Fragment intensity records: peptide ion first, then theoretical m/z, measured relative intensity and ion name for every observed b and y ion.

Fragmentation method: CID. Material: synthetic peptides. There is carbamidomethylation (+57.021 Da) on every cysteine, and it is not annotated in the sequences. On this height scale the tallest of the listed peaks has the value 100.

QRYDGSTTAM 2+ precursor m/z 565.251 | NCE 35
[
221.095|23 "y2"
285.167|4 "b2"
322.143|8 "y3"
354.159|1 "b6++"
404.683|2 "b7++"
423.191|9 "y4"
448.230|9 "b3"
455.207|27 "b8++"
490.725|100 "b9++"
501.221|10 "y9++"
510.223|3 "y5"
620.279|4 "b5"
682.271|6 "y7"
707.311|12 "b6"
808.358|20 "b7"
845.335|6 "y8"
909.406|34 "b8"
980.443|39 "b9"
1001.436|3 "y9"
]

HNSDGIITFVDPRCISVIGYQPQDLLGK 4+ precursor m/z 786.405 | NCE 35
[
252.109|1 "b2"
256.098|1 "b5++"
273.168|1 "y5++"
317.218|2 "y3"
337.198|1 "y6++"
339.141|1 "b3"
369.182|2 "b7++"
385.724|9 "y7++"
419.706|3 "b8++"
430.302|3 "y4"
449.753|3 "y8++"
454.168|8 "b4"
493.241|4 "b9++"
511.190|2 "b5"
531.285|10 "y9++"
538.256|3 "b14+++"
542.775|9 "b10++"
545.329|6 "y5"
559.796|13 "y10++"
575.951|5 "b15+++"
600.288|5 "b11++"
604.961|6 "b16+++"
616.333|18 "y16+++"
616.338|18 "y11++"
624.274|6 "b6"
637.984|8 "b17+++"
648.684|5 "y17+++"
665.872|6 "y12++"
673.388|10 "y6"
675.679|33 "b18+++"
687.026|10 "y18+++"
694.686|80 "b19+++"
709.388|8 "y13++"
720.049|10 "y19+++"
737.358|12 "b7"
765.930|6 "y14++"
770.441|100 "y7"
791.727|2 "b21+++"
806.880|5 "b14++"
838.405|7 "b8"
840.449|4 "y22+++"
845.945|4 "y15++"
863.422|18 "b15++"
866.764|6 "b23+++"
897.151|3 "y24+++"
898.499|43 "y8"
906.939|14 "b16++"
923.996|8 "y16++"
935.493|6 "y25+++"
942.801|24 "b25+++"
956.473|98 "b17++"
964.504|9 "y26+++"
972.522|13 "y17++"
985.474|8 "b9"
1002.518|3 "y27+++"
1013.015|67 "b18++"
1030.036|13 "y18++"
1041.526|76 "b19++"
1061.563|23 "y9"
1079.570|9 "y19++"
1084.542|3 "b10"
1118.584|29 "y10"
1123.057|9 "b20++"
1187.086|29 "b21++"
1199.569|6 "b11"
1203.628|3 "y21++"
1231.668|6 "y11"
1235.613|1 "b22++"
1260.170|1 "y22++"
1296.622|1 "b12"
1299.642|1 "b23++"
1316.712|1 "y23++"
1330.737|1 "y12"
1402.736|1 "y25++"
1413.698|2 "b25++"
1417.769|1 "y13"
1452.723|1 "b13"
1498.750|1 "b27++"
1503.274|1 "y27++"
1530.853|1 "y14"
]

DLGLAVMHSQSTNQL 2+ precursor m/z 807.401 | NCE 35
[
229.118|2 "b2"
260.160|3 "y2"
286.140|3 "b3"
374.203|6 "y3"
399.224|4 "b4"
419.218|2 "b8++"
470.261|7 "b5"
475.251|4 "y4"
523.240|1 "y9++"
562.283|10 "y5"
569.329|9 "b6"
570.279|3 "b11++"
608.293|2 "y11++"
620.803|5 "b12++"
664.835|6 "y12++"
690.342|7 "y6"
693.346|19 "y13++"
700.370|8 "b7"
741.854|100 "b14++"
749.888|38 "y14++"
777.374|8 "y7"
837.429|5 "b8"
914.433|6 "y8"
924.461|5 "b9"
1045.473|9 "y9"
1052.519|26 "b10"
1139.551|13 "b11"
1144.542|10 "y10"
1215.579|8 "y11"
1240.599|13 "b12"
1328.663|1 "y12"
1354.642|9 "b13"
1385.684|4 "y13"
1498.768|1 "y14"
]

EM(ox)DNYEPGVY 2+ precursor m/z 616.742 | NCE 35
[
182.081|9 "y1"
277.085|1 "b2"
281.150|2 "y2"
338.171|1 "y3"
392.112|1 "b3"
435.224|100 "y4"
506.155|1 "b4"
564.266|20 "y5"
669.218|17 "b5"
727.330|1 "y6"
798.261|83 "b6"
841.373|1 "y7"
895.314|2 "b7"
952.335|10 "b8"
956.400|1 "y8"
1051.404|40 "b9"
1103.435|1 "y9"
]

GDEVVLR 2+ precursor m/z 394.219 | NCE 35
[
173.056|20 "b2"
175.119|9 "y1"
288.203|29 "y2"
302.098|24 "b3"
308.195|15 "y5++"
365.708|2 "y6++"
387.271|100 "y3"
401.167|11 "b4"
486.340|39 "y4"
500.235|13 "b5"
613.319|8 "b6"
615.382|22 "y5"
730.409|1 "y6"
]

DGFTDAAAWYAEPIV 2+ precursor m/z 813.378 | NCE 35
[
328.223|13 "y3"
421.172|1 "b4"
457.266|3 "y4"
528.303|4 "y5"
536.199|2 "b5"
607.236|3 "b6"
678.273|27 "b7"
691.366|100 "y6"
749.310|18 "b8"
877.445|11 "y7"
935.389|99 "b9"
948.483|10 "y8"
1019.520|2 "y9"
1090.557|1 "y10"
1098.453|6 "b10"
1169.490|6 "b11"
1205.584|1 "y11"
1298.532|13 "b12"
1306.631|1 "y12"
1395.585|1 "b13"
1508.669|1 "b14"
]

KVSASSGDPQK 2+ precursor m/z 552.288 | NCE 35
[
228.171|1 "b2"
237.140|1 "b5++"
275.171|1 "y2"
309.166|1 "b7++"
316.156|2 "y6++"
366.680|1 "b8++"
372.224|72 "y3"
386.240|2 "b4"
395.190|1 "y8++"
438.707|4 "y9++"
479.235|3 "b10++"
487.251|4 "y4"
488.241|3 "y10++"
544.273|20 "y5"
617.325|1 "b7"
631.305|3 "y6"
718.337|4 "y7"
732.352|100 "b8"
789.374|4 "y8"
829.405|1 "b9"
876.406|26 "y9"
957.464|5 "b10"
975.474|17 "y10"
]

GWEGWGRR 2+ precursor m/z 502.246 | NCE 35
[
175.119|18 "y1"
244.108|41 "b2"
287.664|4 "y4++"
316.175|100 "y5++"
331.220|2 "y2"
373.151|7 "b3"
380.696|10 "y6++"
388.242|11 "y3"
415.191|2 "b7++"
430.172|6 "b4"
473.736|84 "y7++"
574.321|4 "y4"
616.251|6 "b5"
631.342|14 "y5"
673.273|1 "b6"
760.385|7 "y6"
829.374|26 "b7"
946.464|1 "y7"
]

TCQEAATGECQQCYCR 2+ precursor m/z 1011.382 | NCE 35
[
335.150|11 "y2"
390.144|3 "b3"
498.213|23 "y3"
519.187|11 "b4"
590.224|10 "b5"
602.221|1 "y8++"
658.244|50 "y4"
661.261|20 "b6"
716.774|1 "y11++"
752.292|1 "y12++"
762.309|17 "b7"
786.302|27 "y5"
816.814|2 "y13++"
819.330|4 "b8"
880.843|25 "y14++"
914.361|16 "y6"
948.373|23 "b9"
960.858|4 "y15++"
1074.391|51 "y7"
1108.403|8 "b10"
1203.434|18 "y8"
1236.462|11 "b11"
1260.455|100 "y9"
1361.503|73 "y10"
1364.521|22 "b12"
1432.540|46 "y11"
1503.577|28 "y12"
1524.551|10 "b13"
1632.620|8 "y13"
1687.615|9 "b14"
1760.678|2 "y14"
1847.645|6 "b15"
]

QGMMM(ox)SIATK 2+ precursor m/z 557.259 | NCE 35
[
186.087|4 "b2"
248.160|32 "y2"
260.160|2 "y5++"
317.128|10 "b3"
319.198|71 "y3"
399.198|28 "y7++"
432.282|28 "y4"
448.168|43 "b4"
464.719|29 "y8++"
493.229|14 "y9++"
519.314|100 "y5"
595.204|4 "b5"
666.349|7 "y6"
682.236|5 "b6"
795.320|3 "b7"
797.390|27 "y7"
866.357|4 "b8"
928.430|10 "y8"
967.405|9 "b9"
985.452|10 "y9"
]